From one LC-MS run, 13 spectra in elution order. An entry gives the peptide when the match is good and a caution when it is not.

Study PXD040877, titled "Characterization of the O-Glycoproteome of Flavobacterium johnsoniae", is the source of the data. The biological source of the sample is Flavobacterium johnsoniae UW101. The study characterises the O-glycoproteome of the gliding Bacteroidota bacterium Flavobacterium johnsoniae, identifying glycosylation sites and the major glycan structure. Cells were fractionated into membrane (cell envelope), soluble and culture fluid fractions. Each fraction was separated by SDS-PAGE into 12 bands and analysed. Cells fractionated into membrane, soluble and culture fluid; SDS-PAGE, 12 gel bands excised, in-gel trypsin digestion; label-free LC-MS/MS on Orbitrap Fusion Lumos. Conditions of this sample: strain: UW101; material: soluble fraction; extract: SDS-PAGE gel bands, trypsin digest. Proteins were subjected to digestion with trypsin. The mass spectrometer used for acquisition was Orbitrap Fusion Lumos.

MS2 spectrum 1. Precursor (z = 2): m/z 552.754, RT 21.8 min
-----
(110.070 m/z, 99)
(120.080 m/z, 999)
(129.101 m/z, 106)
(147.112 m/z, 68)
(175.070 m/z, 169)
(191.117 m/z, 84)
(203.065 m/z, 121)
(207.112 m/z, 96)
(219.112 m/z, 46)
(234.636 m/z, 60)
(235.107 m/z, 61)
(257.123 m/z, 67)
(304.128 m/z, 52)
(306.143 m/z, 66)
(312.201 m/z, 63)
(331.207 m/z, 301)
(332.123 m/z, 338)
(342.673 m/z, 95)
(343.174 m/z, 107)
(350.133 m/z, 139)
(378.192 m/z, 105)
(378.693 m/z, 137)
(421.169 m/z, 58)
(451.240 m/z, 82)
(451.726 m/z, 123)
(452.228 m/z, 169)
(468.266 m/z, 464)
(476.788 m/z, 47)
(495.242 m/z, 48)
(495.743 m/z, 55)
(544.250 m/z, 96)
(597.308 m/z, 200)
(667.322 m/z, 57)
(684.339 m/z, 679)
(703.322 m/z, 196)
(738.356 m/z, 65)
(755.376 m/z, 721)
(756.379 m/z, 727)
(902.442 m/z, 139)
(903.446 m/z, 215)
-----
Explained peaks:
120.080,imm(F)
755.376,y7
684.339,y6
468.266,y4
332.123,b3-H2O
331.207,y3
597.308,y5
175.070,a2
350.133,b3
902.442,y8
451.726,y8 2+
203.065,b2
378.192,y7 2+
110.070,imm(H)
207.112,int SF-CO
342.673,y6 2+
191.117,int FA-CO
451.240,y4-NH3
306.143,int SFA
738.356,y7-NH3
235.107,int SF
421.169,b4
495.743,y9 2+ 13C
495.242,y9 2+
219.112,int FA
First choice: DSFASEHGAR[Dimethyl]
Conf.: probable
Modified residues: dimethylation on R10
Bond coverage: 7 of 9
Protein match: ATP synthase gamma chain (atpG, A5FL19)

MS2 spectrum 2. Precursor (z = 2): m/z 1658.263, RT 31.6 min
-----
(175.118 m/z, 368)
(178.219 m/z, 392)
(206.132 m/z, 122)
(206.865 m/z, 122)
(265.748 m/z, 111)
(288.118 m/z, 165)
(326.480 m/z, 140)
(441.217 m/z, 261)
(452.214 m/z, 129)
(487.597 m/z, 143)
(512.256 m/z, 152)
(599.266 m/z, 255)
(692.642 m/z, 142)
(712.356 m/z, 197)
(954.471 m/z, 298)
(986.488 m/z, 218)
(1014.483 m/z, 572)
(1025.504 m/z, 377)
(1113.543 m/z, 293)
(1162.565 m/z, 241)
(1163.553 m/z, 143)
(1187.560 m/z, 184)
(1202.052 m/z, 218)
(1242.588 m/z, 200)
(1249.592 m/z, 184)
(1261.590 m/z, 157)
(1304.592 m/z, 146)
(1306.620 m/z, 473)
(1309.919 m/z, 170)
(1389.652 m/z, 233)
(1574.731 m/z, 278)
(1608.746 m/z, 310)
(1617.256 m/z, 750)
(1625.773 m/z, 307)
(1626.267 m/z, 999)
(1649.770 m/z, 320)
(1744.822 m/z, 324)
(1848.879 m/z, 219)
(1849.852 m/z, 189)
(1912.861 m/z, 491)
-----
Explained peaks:
1626.267,precursor-CH4SO 2+ 13C
1014.483,b9
1306.620,y12
1025.504,y9
175.118,y1
1625.773,precursor-CH4SO 2+
954.471,y8
1113.543,b10
1574.731,y15-CH4SO
441.217,y3
599.266,b6-H2O
1162.565,y10
1389.652,y13-CH4SO
986.488,a9
1242.588,b11
712.356,b7-H2O
1249.592,y11
288.118,int TEG
512.256,y4
First choice: EITEGSIFHVETYGLNAM[Oxidation]GSHANQLSAHER with an M+1 precursor
Conf.: possible
Alternatives: EITEGSIFHVETYGLN[Deamidated]AM[Oxidation]GSHANQLSAHER - unlikely
Deamidation and a 13C precursor both add about 1 Da.
Protein match: Hypothetical lipoprotein (Fjoh_1638, A5FJF5)

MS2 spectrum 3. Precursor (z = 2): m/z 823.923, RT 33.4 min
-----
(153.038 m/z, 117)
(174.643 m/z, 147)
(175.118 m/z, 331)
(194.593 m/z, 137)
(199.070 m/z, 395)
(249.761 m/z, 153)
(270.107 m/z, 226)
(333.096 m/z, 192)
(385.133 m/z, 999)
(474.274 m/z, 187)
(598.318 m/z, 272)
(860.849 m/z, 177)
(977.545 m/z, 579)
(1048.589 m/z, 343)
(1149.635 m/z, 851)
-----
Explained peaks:
385.133,b4
1149.635,y11
977.545,y9
199.070,b2
1048.589,y10
175.118,y1
270.107,b3
474.274,y4
First choice: [Delta:H(2)C(2)]-DGADITAGYALVNGKR
Conf.: probable
Modified residues: an acetaldehyde adduct on the N-terminus
Bond coverage: 8 of 15
Protein match: Acriflavin resistance protein (Fjoh_4285, A5FBY4)

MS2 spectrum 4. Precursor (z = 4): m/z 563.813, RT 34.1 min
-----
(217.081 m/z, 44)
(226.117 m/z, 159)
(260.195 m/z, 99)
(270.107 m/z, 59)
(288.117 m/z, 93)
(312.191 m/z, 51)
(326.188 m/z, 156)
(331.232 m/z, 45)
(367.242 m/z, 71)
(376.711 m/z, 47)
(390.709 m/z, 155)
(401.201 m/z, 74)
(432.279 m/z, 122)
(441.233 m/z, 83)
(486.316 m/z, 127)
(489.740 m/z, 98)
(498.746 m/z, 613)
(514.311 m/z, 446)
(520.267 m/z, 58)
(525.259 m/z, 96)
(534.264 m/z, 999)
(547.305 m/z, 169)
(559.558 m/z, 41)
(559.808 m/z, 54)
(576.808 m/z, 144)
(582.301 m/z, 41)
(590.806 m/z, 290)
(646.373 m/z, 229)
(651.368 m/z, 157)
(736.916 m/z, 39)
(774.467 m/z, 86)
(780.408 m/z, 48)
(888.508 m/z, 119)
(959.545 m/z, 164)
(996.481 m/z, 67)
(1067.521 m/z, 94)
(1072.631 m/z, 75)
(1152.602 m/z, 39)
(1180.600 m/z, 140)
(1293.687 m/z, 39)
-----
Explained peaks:
534.264,b9 2+
498.746,b8 2+
514.311,b4
590.806,b10 2+
646.373,y6
547.305,y5
959.545,y9
651.368,b5
326.188,b5 2+
390.709,b6 2+
1180.600,b10
486.316,a4
432.279,y4
888.508,y8
260.195,y2
489.740,b8-H2O 2+
525.259,b9-H2O 2+
1067.521,b9
288.117,int TDA
774.467,y7
441.233,b7 2+
1072.631,y10
401.201,int TDAL
367.242,b3
996.481,b8
270.107,int TDA-H2O
559.808,precursor-NH3 4+ 13C
780.408,b6
331.232,y3
217.081,int TD
559.558,precursor-NH3 4+
1293.687,b11
1152.602,a10
736.916,y14 2+
First choice: [Delta:H(2)C(2)]-RAIFHETDALIANKVDTALK
Conf.: probable
Modified residues: an acetaldehyde adduct on the N-terminus
Bond coverage: 16 of 19
Protein match: Triosephosphate isomerase (tpiA, A5FE44)

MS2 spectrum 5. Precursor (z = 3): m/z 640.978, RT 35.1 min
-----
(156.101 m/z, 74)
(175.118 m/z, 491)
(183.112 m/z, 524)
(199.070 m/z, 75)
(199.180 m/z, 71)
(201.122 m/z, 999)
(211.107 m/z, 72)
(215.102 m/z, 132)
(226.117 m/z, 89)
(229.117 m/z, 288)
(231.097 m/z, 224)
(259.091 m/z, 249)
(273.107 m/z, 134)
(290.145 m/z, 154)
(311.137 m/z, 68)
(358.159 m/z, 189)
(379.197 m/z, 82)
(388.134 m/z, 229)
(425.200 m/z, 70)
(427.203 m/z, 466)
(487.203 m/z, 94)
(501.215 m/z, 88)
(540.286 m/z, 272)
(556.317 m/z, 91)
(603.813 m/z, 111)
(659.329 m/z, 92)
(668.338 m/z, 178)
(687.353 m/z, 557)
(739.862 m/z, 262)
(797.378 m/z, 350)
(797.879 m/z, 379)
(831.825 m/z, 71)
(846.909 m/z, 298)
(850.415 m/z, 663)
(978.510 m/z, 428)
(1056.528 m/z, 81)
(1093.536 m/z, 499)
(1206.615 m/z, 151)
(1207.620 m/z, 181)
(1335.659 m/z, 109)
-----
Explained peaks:
201.122,a2
850.415,y6
687.353,y5
1093.536,y8
175.118,y1
427.203,y3
978.510,y7
797.879,y12 2+ 13C
797.378,y12 2+
846.909,y13 2+
229.117,b2
540.286,y4
739.862,y11 2+
259.091,int DE[Methyl]
388.134,int DE[Methyl]E
231.097,int DE[Methyl]-CO
358.159,int VDE[Methyl]
1207.620,y9 13C
668.338,y10 2+
290.145,y2
1206.615,y9
273.107,int E[Methyl]E
215.102,int VD
603.813,y9 2+
1335.659,y10
487.203,int VDE[Methyl]E
659.329,y10-H2O 2+
501.215,int DE[Methyl]EL
211.107,b2-H2O
425.200,b4-H2O
311.137,int YF
First choice: EVVDE[Methyl]ELDKYFIHDR
Conf.: probable
Modified residues: methylation on E5
Bond coverage: 13 of 14
Protein match: Candidate alpha,alpha-trehalase Glycoside hydrolase family 37 (Fjoh_1262, A5FKH1)

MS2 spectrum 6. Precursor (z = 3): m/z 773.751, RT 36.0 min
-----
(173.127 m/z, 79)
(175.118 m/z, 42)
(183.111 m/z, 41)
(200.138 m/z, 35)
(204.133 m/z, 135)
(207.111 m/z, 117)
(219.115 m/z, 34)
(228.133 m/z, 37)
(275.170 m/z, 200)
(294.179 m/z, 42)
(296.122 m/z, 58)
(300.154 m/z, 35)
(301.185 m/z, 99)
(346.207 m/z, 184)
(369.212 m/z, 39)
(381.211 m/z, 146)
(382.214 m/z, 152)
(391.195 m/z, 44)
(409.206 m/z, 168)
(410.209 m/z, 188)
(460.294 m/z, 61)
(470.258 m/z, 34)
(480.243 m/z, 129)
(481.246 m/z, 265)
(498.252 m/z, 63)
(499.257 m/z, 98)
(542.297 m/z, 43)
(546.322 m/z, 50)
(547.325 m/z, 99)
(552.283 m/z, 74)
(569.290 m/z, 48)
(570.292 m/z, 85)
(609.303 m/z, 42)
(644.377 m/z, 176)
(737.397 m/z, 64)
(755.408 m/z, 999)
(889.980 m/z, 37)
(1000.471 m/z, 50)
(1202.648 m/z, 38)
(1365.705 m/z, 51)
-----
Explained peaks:
204.133,y3 2+
1365.705,y11
294.179,y2
1202.648,y10
228.133,b2
200.138,a2
First choice: LNNAKADLLYAEIDRNPLFK with an M+1 precursor
Conf.: likely

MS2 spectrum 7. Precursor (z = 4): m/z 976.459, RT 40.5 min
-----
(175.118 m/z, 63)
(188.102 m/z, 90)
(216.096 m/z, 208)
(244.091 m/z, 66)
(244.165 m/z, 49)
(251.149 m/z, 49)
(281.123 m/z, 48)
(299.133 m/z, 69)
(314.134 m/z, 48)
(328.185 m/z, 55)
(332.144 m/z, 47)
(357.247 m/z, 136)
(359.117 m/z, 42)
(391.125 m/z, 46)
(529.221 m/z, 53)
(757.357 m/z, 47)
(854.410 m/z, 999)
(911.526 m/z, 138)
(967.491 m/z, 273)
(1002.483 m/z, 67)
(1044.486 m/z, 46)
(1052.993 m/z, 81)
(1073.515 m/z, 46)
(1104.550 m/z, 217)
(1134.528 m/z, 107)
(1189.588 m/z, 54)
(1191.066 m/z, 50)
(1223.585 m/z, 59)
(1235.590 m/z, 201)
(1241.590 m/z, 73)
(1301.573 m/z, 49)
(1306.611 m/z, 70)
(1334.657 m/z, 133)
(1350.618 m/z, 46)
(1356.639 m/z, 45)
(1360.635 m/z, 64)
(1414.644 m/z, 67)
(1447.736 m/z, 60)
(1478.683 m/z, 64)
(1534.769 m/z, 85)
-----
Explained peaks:
357.247,y3
1134.528,b21-H2O 2+
1002.483,y8
328.185,b3
1073.515,y9
1350.618,y11
First choice: VDIM[Oxidation]DQAINTNIIVDHVSGSFEHNYAWDNTEPLK with an M+1 precursor
Conf.: possible

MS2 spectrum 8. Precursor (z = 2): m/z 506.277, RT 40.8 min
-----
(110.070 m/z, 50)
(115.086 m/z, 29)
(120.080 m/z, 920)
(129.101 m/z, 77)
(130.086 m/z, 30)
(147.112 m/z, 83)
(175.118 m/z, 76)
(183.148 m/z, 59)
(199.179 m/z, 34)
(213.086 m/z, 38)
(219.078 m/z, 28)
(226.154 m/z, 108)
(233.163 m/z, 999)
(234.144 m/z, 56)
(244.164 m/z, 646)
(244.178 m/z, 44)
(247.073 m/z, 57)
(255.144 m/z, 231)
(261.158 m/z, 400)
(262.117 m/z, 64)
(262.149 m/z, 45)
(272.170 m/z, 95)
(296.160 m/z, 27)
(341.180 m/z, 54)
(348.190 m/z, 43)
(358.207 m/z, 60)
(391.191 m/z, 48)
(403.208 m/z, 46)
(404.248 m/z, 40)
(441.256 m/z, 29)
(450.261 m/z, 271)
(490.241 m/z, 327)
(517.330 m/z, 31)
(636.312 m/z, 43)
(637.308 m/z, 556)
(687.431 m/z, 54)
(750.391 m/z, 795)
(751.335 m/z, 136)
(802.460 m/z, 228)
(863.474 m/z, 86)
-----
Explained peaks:
233.163,a2
120.080,imm(F)
750.391,y6
637.308,y5
261.158,b2
490.241,y4
255.144,y2-NH3
272.170,y2
863.474,y7
175.118,y1
403.208,y3
348.190,int LFS
219.078,int SM
First choice: FLLFSMPR with an M+1 precursor
Conf.: confident
Modified residues: none
Bond coverage: 7 of 7
Protein match: Permease YjgP/YjgQ family protein (Fjoh_2110, A5FI33)

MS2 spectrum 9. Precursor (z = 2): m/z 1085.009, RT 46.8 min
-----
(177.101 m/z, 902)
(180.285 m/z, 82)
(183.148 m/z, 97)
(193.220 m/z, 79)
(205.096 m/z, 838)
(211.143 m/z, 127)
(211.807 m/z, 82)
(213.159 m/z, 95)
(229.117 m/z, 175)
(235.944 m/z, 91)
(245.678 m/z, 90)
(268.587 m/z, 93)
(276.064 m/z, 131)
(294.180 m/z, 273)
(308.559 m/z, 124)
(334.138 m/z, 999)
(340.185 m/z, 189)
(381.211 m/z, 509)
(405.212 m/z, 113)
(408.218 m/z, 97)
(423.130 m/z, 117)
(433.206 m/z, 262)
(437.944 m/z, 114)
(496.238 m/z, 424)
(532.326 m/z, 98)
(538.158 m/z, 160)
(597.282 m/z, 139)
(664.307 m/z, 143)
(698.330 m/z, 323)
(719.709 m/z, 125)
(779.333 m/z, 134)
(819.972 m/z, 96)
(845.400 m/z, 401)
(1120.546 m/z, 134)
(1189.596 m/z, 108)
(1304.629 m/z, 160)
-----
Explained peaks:
334.138,b3
177.101,a2
205.096,b2
381.211,y3
496.238,y4
845.400,y7
698.330,y6
294.180,y2
433.206,b4
229.117,int EV
538.158,int DC[Carbamidomethyl]FD
597.282,y5
276.064,int DC[Carbamidomethyl]
423.130,int DC[Carbamidomethyl]F
405.212,a4
213.159,int VL
First choice: GFEVLDC[Carbamidomethyl]FDKIFTTN[Deamidated]SFK
Conf.: confident
Modified residues: carbamidomethylation on C7 and deamidation on N15
Bond coverage: 9 of 17
Protein match: Ribose-phosphate pyrophosphokinase (Fjoh_0755, A5FLY3)

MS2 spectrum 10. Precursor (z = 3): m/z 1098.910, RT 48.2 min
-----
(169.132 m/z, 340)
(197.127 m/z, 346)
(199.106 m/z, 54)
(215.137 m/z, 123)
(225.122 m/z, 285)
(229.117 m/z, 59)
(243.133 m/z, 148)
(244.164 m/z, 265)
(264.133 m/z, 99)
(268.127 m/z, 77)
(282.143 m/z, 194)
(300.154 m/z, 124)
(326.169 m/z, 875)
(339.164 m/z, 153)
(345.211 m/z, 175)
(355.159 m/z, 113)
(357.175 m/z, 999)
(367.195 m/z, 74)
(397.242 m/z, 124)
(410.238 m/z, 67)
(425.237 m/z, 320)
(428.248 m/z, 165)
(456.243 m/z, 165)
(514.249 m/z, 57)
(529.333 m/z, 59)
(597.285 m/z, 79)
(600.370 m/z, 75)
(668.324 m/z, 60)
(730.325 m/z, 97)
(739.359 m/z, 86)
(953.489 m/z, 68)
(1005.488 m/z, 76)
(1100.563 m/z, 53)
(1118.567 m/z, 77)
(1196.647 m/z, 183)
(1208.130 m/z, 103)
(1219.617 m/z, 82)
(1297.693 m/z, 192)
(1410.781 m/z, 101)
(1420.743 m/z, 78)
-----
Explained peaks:
357.175,b4
326.169,int PVE
197.127,int VP
169.132,int VP-CO
425.237,int VPVE
225.122,b2-H2O
244.164,y2
282.143,b3-H2O
1297.693,y12
1196.647,y11
345.211,y3
456.243,b5
428.248,a5
339.164,b4-H2O
243.133,b2
300.154,b3
215.137,a2
355.159,int PEQ
1208.130,y22 2+
1410.781,y13
597.285,int PEQLE
600.370,y6
668.324,int PEQLEA
529.333,y5
229.117,int VE
514.249,int PTSVE
199.106,int PT
1100.563,y20-NH3 2+
First choice: [Acetyl]-LSGGVPVEVPTSVETDFKITPEQLEAAITPK
Conf.: possible

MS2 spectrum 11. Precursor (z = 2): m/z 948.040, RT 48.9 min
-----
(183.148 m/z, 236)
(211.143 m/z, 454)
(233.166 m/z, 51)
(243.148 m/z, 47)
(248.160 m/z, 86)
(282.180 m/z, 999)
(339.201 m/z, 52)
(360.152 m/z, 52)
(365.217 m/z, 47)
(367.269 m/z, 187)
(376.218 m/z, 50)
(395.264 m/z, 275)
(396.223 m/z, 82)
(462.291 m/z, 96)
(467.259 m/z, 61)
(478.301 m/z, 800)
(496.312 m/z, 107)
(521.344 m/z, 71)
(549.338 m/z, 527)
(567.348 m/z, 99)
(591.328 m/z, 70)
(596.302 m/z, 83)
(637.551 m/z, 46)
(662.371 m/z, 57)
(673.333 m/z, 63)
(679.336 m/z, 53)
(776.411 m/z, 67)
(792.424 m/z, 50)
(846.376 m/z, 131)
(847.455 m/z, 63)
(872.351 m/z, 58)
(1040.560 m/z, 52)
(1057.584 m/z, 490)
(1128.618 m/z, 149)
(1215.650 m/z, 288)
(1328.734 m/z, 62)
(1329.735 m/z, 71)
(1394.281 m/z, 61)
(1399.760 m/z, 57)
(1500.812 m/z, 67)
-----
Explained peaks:
282.180,b3
478.301,b5-H2O
549.338,b6-H2O
1057.584,y10
211.143,b2
1215.650,y12
395.264,b4
183.148,a2
367.269,a4
1128.618,y11
496.312,b5
567.348,b6
462.291,y4
248.160,y2
596.302,int PIANAE
396.223,int PIAN
1329.735,y13 13C
591.328,y5
776.411,y7
1500.812,y15
847.455,y8
1328.734,y13
467.259,int PIANA
1399.760,y14
662.371,y6
1040.560,y10-NH3
First choice: [Delta:H(2)C(2)]-IAALTAISAPIANAETLTK
Conf.: probable
Modified residues: an acetaldehyde adduct on the N-terminus
Bond coverage: 14 of 18
Protein match: Elongation factor Ts (tsf, A5FJI4)

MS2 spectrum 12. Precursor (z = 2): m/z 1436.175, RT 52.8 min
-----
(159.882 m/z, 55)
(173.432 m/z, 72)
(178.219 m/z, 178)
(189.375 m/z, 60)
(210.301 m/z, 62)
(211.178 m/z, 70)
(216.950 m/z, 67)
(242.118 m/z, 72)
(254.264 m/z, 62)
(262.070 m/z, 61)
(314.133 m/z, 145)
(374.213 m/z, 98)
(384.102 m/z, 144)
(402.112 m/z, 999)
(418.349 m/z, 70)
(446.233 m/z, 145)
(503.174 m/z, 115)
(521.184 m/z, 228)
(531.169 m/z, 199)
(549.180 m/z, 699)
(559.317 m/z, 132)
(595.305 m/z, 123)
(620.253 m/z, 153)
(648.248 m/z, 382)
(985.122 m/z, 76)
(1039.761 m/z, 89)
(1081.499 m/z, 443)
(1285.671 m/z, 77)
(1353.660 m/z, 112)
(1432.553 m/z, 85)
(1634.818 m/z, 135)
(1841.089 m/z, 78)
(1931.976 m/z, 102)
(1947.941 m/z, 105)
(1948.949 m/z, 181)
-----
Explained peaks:
402.112,b3
549.180,b4
648.248,b5
521.184,a4
531.169,b4-H2O
1948.949,y19 13C
620.253,a5
314.133,int PTD
446.233,y5
384.102,b3-H2O
1634.818,y16
559.317,y6
595.305,int PTDPLA
1353.660,y13
1947.941,y19
First choice: [Acetyl]-EDDFVYLPTDPLASTSYENILGGNAK
Conf.: possible

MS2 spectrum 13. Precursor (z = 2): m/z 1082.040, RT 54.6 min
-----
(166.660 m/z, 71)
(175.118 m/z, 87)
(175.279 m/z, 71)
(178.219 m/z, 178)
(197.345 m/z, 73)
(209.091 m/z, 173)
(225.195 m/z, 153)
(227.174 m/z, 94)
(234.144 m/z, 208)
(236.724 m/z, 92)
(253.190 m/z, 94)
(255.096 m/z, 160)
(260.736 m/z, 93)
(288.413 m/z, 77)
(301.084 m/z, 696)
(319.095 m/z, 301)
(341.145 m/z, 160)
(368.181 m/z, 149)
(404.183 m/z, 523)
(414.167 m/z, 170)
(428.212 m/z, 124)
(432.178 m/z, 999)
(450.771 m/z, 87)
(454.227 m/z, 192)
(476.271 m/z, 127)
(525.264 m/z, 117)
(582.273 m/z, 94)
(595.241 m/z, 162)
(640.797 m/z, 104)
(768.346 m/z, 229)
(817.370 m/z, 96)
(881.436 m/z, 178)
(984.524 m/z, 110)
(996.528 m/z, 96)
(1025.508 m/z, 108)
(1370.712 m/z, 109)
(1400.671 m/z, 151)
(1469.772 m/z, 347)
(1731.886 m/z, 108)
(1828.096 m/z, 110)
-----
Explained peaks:
432.178,b3
301.084,b2-H2O
404.183,a3
1469.772,y13
319.095,b2
234.144,y2
454.227,int PENI
414.167,b3-H2O
595.241,b4
341.145,int PEN
255.096,b2-CH4SO
368.181,b3-CH4SO
476.271,y4
428.212,int ENIA
525.264,int PENIA
227.174,int II
First choice: [Acetyl]-M[Oxidation]ELYVPENIAQDIIEISK
Conf.: possible